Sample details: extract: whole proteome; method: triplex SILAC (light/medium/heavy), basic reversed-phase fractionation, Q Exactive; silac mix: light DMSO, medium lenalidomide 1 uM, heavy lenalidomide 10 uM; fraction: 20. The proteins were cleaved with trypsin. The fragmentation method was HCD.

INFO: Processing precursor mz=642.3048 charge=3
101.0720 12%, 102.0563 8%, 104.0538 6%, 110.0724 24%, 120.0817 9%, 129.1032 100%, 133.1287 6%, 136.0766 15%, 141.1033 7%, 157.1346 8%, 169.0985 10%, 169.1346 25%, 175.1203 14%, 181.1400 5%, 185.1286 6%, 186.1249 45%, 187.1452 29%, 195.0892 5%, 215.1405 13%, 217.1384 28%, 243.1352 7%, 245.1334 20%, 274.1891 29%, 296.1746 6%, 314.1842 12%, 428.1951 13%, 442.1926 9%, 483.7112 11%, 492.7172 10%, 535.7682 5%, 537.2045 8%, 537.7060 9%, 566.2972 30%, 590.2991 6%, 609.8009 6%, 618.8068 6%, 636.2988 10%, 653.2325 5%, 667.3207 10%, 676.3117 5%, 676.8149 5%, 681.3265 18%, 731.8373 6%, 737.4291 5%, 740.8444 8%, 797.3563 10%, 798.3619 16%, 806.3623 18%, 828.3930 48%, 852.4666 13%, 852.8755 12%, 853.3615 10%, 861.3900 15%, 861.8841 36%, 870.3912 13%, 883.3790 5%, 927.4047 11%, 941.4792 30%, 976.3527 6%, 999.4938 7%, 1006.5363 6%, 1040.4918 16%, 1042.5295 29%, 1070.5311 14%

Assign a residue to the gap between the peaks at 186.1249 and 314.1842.
The interval measures 128.0593 and matches glutamine (Q), residue mass 128.0586.

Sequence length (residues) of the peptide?
16 amino acid residues.

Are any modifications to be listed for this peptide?
Negative.

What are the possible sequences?
GKQMEDGHTLFDYEVR
Confidence in the match: 99%

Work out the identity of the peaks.
101.0720 Imm-Q, 102.0563 Imm-E, 104.0538 Imm-M, 110.0724 Imm-H, 120.0817 Imm-F, 136.0766 Imm-Y, 169.0985 b2-NH3, 175.1203 y1, 186.1249 b2, 187.1452 int TL-CO, 195.0892 int GH, 215.1405 int TL, 274.1891 y2, 296.1746 b3-H2O, 314.1842 b3, 428.1951 b4-NH3, 442.1926 b8²⁺, 483.7112 b9-H2O²⁺, 492.7172 b9²⁺, 566.2972 y4, 590.2991 y9²⁺, 609.8009 y10-H2O²⁺, 618.8068 y10²⁺, 636.2988 parent-H2O³⁺, 667.3207 y11-H2O²⁺, 681.3265 y5, 731.8373 y12-H2O²⁺, 740.8444 y12²⁺, 797.3563 y13-H2O²⁺, 806.3623 y13²⁺, 828.3930 y6, 861.3900 y14-H2O²⁺, 861.8841 y14-NH3²⁺, 870.3912 y14²⁺, 883.3790 b8, 941.4792 y7, 1042.5295 y8

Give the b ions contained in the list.
b2, b3, b8 and b9.

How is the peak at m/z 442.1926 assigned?
What appears at m/z 442.1926 is b8²⁺, namely the first 8 residues (GKQMEDGH), charge 2+.

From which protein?
E3 ubiquitin-protein ligase UHRF1 (UHRF1, Q96T88), residues 49 to 64.